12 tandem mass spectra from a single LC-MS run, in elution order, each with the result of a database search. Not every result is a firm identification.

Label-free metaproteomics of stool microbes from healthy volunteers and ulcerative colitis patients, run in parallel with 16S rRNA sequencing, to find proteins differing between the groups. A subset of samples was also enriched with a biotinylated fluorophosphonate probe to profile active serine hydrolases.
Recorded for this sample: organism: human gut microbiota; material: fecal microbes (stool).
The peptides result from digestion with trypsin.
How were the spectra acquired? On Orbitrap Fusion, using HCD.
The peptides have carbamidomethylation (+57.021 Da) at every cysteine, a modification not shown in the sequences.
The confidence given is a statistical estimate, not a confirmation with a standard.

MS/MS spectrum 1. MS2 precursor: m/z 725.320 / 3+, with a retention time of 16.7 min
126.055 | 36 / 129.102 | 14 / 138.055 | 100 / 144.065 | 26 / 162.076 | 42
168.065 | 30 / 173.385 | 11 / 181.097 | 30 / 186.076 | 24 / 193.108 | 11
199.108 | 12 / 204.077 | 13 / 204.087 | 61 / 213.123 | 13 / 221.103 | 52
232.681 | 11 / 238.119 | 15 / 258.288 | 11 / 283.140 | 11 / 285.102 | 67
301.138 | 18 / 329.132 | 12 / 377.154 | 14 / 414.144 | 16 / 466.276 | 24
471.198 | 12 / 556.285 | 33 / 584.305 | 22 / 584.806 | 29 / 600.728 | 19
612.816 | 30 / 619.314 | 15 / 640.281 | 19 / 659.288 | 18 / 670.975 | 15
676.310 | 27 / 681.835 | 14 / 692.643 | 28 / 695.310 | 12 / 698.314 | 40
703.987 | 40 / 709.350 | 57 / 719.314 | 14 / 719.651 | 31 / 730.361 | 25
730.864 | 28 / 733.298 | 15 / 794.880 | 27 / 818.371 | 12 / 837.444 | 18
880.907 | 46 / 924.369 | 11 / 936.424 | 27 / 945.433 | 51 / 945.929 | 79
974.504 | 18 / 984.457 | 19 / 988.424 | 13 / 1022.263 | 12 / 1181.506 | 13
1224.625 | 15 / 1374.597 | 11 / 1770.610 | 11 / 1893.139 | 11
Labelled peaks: 199.108 (y2); 709.350 (y8); 837.444 (y9); 974.504 (y10); 556.285 (y11 2+); 730.361 (y15 2+); 794.880 (y16 2+); 880.907 (y18 2+); 945.433 (y19 2+); 676.310 (y20 3+); 285.102 (b2); 414.144 (b3); 600.728 (b11 2+); 733.298 (b13 2+); 988.424 (b19 2+); 181.097 (y2-H2O); 238.119 (y3-H2O); 936.424 (y19-H2O 2+); 221.103 (b2-CH4SO); 703.987 (precursor-CH4SO 3+); 719.314 (precursor-H2O 3+); 719.651 (precursor-H2O 3+ isotope); 730.864 (y15 2+ isotope); 945.929 (y19 2+ isotope)
Likeliest peptide: M(+15.99)HEGDEGPGHHHKPGLGEGT(-18.01)P
ID confidence: outside chance, 35%

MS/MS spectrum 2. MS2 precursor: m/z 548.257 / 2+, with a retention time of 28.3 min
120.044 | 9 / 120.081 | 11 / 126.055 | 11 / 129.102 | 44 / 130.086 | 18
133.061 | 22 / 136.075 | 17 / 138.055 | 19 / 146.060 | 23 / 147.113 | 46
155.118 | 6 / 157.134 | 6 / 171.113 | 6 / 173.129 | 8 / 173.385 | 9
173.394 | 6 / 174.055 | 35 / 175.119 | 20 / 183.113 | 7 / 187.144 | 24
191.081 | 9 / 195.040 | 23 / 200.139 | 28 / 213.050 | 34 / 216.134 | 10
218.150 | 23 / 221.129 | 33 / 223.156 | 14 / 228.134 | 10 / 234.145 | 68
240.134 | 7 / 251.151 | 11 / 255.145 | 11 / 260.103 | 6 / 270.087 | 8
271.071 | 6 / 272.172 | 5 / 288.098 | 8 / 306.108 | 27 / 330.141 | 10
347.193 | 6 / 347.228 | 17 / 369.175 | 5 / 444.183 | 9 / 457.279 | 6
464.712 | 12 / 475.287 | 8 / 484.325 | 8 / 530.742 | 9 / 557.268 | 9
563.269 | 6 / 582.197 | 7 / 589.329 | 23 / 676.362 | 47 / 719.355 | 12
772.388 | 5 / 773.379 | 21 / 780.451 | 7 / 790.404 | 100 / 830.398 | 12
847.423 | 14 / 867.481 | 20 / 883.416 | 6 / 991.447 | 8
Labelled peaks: 147.113 (y1); 234.145 (y2); 347.228 (y3); 475.287 (y4); 589.329 (y5); 676.362 (y6); 790.404 (y7); 306.108 (b2); 129.102 (y1-H2O); 130.086 (y1-NH3); 216.134 (y2-H2O); 457.279 (y4-H2O); 772.388 (y7-H2O); 773.379 (y7-NH3); 288.098 (b2-H2O); 330.141 (SNQ internal); 444.183 (NSNQ internal)
Likeliest peptide: DW(+3.99)NSNQISK
ID confidence: probable, 90%
Mods: oxidation to kynurenine on W2 | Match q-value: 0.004

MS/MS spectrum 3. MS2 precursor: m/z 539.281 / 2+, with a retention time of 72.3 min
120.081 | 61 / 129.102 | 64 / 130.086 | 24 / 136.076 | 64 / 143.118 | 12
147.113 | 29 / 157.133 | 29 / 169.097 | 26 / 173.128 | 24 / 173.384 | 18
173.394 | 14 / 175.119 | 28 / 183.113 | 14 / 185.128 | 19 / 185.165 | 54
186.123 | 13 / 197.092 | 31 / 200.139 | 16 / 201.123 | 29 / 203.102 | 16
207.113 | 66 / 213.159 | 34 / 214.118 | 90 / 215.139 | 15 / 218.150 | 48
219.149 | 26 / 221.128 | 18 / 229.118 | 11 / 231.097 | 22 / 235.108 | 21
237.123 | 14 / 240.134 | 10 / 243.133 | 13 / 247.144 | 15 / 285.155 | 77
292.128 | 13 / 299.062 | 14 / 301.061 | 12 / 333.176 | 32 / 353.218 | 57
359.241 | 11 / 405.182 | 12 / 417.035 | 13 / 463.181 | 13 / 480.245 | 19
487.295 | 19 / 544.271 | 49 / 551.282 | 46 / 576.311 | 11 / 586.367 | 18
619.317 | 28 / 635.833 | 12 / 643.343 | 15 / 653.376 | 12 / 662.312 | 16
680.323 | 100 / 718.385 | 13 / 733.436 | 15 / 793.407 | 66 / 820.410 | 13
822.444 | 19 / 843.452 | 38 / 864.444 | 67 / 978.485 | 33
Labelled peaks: no assignments
Likeliest peptide: not identified

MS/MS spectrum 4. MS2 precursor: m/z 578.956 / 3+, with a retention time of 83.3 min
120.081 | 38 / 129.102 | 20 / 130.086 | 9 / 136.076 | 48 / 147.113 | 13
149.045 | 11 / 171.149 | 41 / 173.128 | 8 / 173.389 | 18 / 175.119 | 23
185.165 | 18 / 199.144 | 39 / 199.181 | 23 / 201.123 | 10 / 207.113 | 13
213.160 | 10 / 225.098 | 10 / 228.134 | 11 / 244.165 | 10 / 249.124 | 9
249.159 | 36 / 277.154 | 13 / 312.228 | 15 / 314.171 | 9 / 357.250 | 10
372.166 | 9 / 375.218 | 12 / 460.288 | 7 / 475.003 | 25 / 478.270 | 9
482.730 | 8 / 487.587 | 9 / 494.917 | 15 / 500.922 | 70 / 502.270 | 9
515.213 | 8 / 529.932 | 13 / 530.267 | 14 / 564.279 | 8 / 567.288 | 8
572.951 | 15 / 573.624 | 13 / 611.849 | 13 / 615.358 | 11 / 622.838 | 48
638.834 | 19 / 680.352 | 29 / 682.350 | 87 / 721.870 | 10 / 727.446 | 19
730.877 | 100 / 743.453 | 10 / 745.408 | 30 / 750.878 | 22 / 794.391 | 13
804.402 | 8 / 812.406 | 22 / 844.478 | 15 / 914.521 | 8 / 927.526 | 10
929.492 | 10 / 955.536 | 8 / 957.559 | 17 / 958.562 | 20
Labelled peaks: 175.119 (y1); 460.288 (y4); 727.446 (y7); 638.834 (y12 2+); 682.350 (y13 2+); 750.878 (y14 2+); 500.922 (y14 3+); 794.391 (y15 2+); 529.932 (y15 3+); 372.166 (b3); 207.113 (a2); 572.951 (precursor-H2O 3+); 120.081 (imm F); 530.267 (y15 3+ isotope)
Likeliest peptide: FSHSGNQLDGPITALR, carrying a sodium ion in place of a proton (+21.982 Da) at an undetermined site
ID confidence: uncertain, 40%

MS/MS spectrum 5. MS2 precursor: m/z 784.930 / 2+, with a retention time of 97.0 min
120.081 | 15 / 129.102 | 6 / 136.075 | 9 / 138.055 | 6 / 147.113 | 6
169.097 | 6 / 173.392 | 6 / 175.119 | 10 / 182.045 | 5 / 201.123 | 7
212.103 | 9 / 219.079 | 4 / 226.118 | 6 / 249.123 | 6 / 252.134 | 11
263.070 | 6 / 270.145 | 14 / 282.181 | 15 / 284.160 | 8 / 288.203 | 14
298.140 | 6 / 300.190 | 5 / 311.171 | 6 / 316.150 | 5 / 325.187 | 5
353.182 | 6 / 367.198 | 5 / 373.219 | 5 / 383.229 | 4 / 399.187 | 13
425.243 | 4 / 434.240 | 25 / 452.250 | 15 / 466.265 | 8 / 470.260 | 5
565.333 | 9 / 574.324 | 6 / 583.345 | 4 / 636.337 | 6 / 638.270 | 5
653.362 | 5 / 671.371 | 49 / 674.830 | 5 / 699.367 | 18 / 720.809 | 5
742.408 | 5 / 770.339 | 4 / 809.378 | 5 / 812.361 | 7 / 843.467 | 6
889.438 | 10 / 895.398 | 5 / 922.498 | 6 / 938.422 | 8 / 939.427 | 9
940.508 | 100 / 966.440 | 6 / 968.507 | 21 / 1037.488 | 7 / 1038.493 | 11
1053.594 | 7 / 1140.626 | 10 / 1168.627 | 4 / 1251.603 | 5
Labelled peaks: 147.113 (y1); 574.324 (y6); 671.371 (y7); 742.408 (y8); 940.508 (y10); 1053.594 (y11); 1168.627 (y12); 129.102 (y1-H2O); 653.362 (y7-H2O); 922.498 (y10-H2O); 169.097 (b2-H2O); 270.145 (b3-H2O); 383.229 (b4-H2O); 367.198 (PTAP internal)
Likeliest peptide: VSTIS(+27.99)LPTAPPATGTK
ID confidence: uncertain, 50%
Other candidates: VST(+27.99)ISLPTAPPATGTK, outside chance, 25%; VS(+27.99)TISLPTAPPATGTK, outside chance, 5%; (+27.99)-VSTISLPTAPPATGTK, outside chance, 5%
The site of the modification is ambiguous.

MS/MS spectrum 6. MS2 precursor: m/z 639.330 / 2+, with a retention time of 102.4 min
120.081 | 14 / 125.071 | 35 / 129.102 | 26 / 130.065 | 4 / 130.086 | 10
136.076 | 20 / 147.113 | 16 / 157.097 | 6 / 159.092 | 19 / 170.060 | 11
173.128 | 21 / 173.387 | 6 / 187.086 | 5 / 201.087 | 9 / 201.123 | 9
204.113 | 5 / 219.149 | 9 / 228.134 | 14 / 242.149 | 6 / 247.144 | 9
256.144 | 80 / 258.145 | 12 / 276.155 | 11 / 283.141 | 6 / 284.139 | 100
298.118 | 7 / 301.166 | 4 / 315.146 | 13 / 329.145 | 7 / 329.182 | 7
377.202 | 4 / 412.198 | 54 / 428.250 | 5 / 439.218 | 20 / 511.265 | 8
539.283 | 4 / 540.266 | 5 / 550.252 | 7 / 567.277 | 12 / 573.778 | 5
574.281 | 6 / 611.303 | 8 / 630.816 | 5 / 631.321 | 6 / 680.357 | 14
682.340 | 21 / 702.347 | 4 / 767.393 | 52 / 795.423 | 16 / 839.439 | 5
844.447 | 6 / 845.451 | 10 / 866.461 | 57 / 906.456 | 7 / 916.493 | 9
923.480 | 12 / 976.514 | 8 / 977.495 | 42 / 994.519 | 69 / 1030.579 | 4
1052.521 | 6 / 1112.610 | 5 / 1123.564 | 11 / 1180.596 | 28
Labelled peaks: 147.113 (y1); 276.155 (y2); 439.218 (y3); 567.277 (y4); 680.357 (y5); 767.393 (y6); 866.461 (y7); 994.519 (y8); 1180.596 (y9); 284.139 (b2); 412.198 (b3); 511.265 (b4); 839.439 (b7); 129.102 (y1-H2O); 130.086 (y1-NH3); 258.145 (y2-H2O); 550.252 (y4-NH3); 976.514 (y8-H2O); 977.495 (y8-NH3); 256.144 (a2); 630.816 (precursor-NH3 2+); 173.128 (SL-CO internal); 201.123 (SL internal); 228.134 (QV internal); 242.149 (LQ internal); 315.146 (WQ internal); 329.182 (SLQ internal); 428.250 (QVSL internal); 136.076 (imm Y); 159.092 (imm W); 631.321 (precursor-NH3 2+ isotope)
Likeliest peptide: PWQVSLQYEK
ID confidence: secure, 99%
Mods: none | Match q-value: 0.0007

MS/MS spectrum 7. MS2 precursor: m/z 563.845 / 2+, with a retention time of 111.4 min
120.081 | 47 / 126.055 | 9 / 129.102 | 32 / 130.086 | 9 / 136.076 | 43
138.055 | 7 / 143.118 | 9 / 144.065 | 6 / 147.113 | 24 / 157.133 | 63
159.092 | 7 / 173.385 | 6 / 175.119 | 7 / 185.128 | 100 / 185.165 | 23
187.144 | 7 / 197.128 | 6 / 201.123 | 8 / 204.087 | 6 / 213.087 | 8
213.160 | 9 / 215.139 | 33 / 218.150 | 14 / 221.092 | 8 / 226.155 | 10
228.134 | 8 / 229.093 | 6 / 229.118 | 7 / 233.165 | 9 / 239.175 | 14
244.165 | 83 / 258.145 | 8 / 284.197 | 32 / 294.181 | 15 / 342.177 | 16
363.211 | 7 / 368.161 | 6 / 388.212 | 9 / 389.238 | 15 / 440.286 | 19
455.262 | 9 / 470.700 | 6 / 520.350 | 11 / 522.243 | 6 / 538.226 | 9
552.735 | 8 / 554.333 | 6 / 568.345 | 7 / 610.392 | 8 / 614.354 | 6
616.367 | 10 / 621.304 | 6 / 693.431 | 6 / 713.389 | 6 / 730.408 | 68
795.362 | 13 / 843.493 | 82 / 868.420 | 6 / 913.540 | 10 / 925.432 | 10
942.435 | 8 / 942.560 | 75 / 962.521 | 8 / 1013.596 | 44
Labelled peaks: no assignments
Likeliest peptide: no confident match

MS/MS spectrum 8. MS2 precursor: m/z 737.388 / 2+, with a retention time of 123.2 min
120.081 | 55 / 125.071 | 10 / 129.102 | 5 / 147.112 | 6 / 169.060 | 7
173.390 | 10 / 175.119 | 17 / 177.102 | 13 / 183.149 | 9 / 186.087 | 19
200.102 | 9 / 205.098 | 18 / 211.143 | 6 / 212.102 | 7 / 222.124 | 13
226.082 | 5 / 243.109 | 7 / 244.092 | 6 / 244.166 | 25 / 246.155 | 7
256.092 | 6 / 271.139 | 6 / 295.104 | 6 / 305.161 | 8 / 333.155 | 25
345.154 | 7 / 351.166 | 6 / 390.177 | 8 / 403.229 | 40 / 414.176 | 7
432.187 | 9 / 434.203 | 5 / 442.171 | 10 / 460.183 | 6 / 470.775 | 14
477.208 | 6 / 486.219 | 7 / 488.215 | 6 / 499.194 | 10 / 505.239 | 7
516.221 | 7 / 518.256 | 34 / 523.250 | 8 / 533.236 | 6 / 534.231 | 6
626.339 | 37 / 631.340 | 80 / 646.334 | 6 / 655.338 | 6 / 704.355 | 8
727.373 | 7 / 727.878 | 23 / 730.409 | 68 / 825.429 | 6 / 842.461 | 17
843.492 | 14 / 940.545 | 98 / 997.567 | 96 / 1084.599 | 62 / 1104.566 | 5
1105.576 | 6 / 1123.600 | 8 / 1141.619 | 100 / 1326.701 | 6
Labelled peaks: no assignments
Likeliest peptide: unknown

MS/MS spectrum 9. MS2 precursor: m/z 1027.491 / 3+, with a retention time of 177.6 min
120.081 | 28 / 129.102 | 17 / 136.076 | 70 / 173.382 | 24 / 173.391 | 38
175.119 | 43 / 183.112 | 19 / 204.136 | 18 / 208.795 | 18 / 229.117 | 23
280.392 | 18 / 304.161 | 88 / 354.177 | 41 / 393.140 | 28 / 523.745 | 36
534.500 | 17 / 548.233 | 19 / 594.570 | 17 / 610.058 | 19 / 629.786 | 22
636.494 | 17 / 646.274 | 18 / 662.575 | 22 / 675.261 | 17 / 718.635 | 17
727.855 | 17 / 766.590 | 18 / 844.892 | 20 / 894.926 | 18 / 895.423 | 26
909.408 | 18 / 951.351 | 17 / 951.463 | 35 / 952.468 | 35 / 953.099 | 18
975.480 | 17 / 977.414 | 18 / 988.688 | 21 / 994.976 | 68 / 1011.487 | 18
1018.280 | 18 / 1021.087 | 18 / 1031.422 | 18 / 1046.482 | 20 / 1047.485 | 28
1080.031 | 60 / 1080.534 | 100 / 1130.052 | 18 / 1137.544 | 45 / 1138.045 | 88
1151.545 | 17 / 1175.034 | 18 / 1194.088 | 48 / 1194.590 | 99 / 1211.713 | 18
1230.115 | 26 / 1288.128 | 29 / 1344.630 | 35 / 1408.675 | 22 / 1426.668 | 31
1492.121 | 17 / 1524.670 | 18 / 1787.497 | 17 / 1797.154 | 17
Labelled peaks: 175.119 (y1); 304.161 (y2); 548.233 (y4); 1046.482 (y9); 523.745 (y9 2+); 629.786 (y11 2+); 894.926 (y16 2+); 951.463 (y17 2+); 994.976 (y18 2+); 1080.031 (y20 2+); 1137.544 (y21 2+); 1194.088 (y22 2+); 229.117 (b2); 977.414 (b9); 727.855 (y13-H2O 2+); 675.261 (b6-NH3); 393.140 (DYN internal); 136.076 (imm Y); 895.423 (y16 2+ isotope); 1047.485 (y9 isotope); 1080.534 (y20 2+ isotope); 1138.045 (y21 2+ isotope); 1194.590 (y22 2+ isotope)
Likeliest peptide: IDYNDALDGISLTNTITPDGLGRDEDER with an M+2 precursor
ID confidence: probable, 90%
Mods: none | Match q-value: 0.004

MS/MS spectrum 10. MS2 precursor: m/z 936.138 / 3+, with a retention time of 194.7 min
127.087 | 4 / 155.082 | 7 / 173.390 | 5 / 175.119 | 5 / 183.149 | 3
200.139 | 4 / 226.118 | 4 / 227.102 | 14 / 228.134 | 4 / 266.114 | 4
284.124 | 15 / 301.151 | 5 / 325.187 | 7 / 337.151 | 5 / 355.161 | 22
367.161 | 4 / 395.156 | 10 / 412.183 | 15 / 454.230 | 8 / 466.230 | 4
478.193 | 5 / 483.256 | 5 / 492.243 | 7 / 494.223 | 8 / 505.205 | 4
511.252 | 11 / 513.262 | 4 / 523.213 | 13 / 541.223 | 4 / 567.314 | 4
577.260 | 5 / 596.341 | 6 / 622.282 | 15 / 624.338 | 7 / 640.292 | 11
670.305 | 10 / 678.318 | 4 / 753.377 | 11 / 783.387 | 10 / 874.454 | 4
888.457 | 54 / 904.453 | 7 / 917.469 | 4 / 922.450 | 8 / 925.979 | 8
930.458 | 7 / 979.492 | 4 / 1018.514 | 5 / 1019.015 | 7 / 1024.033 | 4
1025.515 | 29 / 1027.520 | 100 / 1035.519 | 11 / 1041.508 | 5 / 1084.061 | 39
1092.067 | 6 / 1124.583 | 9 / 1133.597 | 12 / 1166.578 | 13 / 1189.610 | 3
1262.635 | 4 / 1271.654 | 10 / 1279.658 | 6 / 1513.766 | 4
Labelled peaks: 175.119 (y1); 492.243 (y2); 678.318 (y3); 888.457 (y5); 1025.515 (y6); 513.262 (y6 2+); 1124.583 (y7); 1271.654 (y8); 1513.766 (y10); 922.450 (y13 2+); 1027.520 (y15 2+); 1084.061 (y16 2+); 1133.597 (y17 2+); 284.124 (b3); 541.223 (b5); 640.292 (b6); 753.377 (b7); 1018.514 (y15-H2O 2+); 1019.015 (y15-NH3 2+); 266.114 (b3-H2O); 395.156 (b4-H2O); 523.213 (b5-H2O); 622.282 (b6-H2O); 930.458 (precursor-NH3 3+); 127.087 (GP-CO internal); 155.082 (GP internal); 200.139 (QV-CO internal); 227.102 (PE internal); 228.134 (QV internal); 325.187 (PIN internal); 337.151 (PEQ-H2O internal); 355.161 (PEQ internal); 412.183 (GPEQ internal); 454.230 (PEQV internal); 567.314 (PEQVI internal); 670.305 (PINSEE internal)
Likeliest peptide: EGPEQVIPINSEELFVHPLWN(+203.08)R
ID confidence: probable, 90%
Mods: an N-acetylhexosamine on N21 | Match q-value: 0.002

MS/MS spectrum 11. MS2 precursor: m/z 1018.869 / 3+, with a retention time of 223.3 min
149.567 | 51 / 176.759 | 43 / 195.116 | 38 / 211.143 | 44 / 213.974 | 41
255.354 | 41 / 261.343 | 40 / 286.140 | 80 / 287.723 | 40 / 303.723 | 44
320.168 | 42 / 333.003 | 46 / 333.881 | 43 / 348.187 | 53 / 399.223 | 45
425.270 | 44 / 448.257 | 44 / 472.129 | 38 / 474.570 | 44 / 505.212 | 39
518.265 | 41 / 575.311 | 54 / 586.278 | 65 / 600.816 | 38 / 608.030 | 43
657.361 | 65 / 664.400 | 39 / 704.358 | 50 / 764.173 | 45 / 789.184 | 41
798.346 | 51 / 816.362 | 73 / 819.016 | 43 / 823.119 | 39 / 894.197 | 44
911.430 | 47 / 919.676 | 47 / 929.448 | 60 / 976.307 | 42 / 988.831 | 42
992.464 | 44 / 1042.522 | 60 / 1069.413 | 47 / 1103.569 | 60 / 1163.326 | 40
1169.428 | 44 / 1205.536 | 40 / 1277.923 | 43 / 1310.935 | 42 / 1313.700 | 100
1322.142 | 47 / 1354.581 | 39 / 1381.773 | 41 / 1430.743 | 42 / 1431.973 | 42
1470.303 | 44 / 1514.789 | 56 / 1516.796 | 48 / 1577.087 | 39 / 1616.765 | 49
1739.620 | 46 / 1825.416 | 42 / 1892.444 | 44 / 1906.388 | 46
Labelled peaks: 348.187 (y3); 575.311 (y5); 704.358 (y6); 1103.569 (y10); 1313.700 (y12); 657.361 (y12 2+); 1514.789 (y15); 816.362 (b7); 929.448 (b8); 1042.522 (b9); 798.346 (b7-H2O); 911.430 (b8-H2O); 286.140 (LGD internal); 399.223 (LLGD internal)
Likeliest peptide: ITEDDEIILLGDIVGGSPLTNAIEQVSNK with an M+1 precursor
ID confidence: probable, 90%
Mods: none | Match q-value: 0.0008

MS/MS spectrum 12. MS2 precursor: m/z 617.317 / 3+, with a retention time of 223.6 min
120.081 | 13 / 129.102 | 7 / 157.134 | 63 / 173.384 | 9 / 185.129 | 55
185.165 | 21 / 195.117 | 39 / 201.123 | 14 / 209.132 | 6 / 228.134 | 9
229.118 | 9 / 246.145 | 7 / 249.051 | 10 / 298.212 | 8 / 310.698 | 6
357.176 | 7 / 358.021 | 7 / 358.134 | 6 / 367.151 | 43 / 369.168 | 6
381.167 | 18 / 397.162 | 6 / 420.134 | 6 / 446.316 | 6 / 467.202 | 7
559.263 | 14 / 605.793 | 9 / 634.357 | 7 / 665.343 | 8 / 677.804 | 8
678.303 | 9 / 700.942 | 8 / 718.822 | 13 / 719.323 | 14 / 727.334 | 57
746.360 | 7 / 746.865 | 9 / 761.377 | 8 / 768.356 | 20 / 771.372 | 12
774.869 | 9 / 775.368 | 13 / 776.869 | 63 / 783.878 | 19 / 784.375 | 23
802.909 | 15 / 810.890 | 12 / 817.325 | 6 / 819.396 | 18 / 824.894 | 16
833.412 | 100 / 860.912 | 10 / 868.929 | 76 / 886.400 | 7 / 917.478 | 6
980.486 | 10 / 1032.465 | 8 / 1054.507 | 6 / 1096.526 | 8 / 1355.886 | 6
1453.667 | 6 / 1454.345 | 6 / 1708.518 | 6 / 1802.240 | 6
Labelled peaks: 246.145 (y2); 634.357 (y5); 886.400 (y7); 1096.526 (y9); 1453.667 (y12); 185.129 (b2); 298.212 (b3); 228.134 (y2-H2O); 229.118 (y2-NH3); 357.176 (y3-NH3); 157.134 (a2); 120.081 (imm F)
Likeliest peptide: LALVNENPLDVLFQQV with a calcium ion in place of two protons (+37.947 Da); the site is not settled
ID confidence: uncertain, 40%